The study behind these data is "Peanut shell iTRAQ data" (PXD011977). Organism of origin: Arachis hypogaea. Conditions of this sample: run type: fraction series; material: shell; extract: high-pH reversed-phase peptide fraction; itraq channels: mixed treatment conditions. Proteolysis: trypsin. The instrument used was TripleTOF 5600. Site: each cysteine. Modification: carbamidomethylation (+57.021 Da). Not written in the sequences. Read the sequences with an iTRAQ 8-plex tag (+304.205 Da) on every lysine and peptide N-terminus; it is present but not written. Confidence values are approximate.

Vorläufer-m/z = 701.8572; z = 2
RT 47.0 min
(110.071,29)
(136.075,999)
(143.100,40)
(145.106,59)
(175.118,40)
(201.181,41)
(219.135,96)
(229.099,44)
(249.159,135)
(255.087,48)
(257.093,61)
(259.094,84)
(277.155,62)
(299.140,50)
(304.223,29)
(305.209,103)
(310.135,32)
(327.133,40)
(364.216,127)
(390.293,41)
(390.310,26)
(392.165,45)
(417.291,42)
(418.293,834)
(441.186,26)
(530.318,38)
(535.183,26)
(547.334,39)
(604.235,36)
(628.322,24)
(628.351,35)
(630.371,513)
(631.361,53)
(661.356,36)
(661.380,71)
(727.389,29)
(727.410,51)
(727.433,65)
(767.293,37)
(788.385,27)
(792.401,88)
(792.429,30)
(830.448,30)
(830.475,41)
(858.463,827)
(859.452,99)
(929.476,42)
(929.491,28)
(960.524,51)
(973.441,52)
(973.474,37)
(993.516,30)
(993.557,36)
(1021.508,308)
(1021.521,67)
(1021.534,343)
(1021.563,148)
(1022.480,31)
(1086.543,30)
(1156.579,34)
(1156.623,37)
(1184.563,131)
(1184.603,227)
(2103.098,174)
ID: LPDPMYYIS
Certainty: firm
Modifications: only the fixed ones
Chemical formula: C59[13C]7H99N12[15N]O18S
Calculated monoisotopic mass: 1401.7157 Da
Mass error: -11.3 ppm
Matched intensity: 61%
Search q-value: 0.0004
Precursor neutral mass: 1401.700 Da
Peak labels: 136.08 -> imm. Y | 418.29 -> b1 | 858.46 -> b5 | 630.37 -> b3 | 1021.53 -> b6 | 1184.60 -> b7 | 249.16 -> int YI-CO | 219.14 -> y2 | 727.43 -> b4 | 277.16 -> int YI | 299.14 -> int YY-CO | 392.17 -> int PMY | 229.10 -> int PM | 830.48 -> a5 | 327.13 -> int YY